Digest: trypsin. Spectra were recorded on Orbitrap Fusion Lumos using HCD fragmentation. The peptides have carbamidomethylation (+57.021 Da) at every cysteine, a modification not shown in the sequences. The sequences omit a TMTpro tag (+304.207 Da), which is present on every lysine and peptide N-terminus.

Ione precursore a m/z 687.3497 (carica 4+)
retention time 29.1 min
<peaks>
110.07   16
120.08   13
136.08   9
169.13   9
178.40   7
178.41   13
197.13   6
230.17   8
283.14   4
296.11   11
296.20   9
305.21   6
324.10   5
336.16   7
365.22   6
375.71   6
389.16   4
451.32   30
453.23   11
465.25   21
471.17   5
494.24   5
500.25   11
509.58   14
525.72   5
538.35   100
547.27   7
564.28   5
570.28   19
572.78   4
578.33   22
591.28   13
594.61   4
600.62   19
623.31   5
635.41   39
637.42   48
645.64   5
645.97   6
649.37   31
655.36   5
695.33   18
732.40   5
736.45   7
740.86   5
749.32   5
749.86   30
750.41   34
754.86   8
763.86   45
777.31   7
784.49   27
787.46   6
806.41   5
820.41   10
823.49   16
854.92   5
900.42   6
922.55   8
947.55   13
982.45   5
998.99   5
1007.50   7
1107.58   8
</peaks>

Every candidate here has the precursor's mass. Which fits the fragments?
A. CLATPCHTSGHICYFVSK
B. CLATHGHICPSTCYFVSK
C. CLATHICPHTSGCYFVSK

CLATPCHTSGHICYFVSK, labeled A.

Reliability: 99%
Marked peaks:
mz,ion
538.35,y2
637.42,y3
763.86,b11^2+
750.41,b4
649.37,b3
451.32,y1
784.49,y4
578.33,b2
465.25,b1
600.62,b13^3+
695.33,b10^2+
110.07,Imm-H
509.58,b11^3+
947.55,y5
120.08,Imm-F
296.11,int(CY-CO)
820.41,b12^2+
136.08,Imm-Y
754.86,b11-H2O^2+
1107.58,y6
1007.50,b6
547.27,b12^3+
900.42,b13^2+
305.21,cleaved tag
732.40,b4-H2O
623.31,b8^2+
471.17,int(CYF)
998.99,y14^2+
324.10,int(CY)
572.78,b7^2+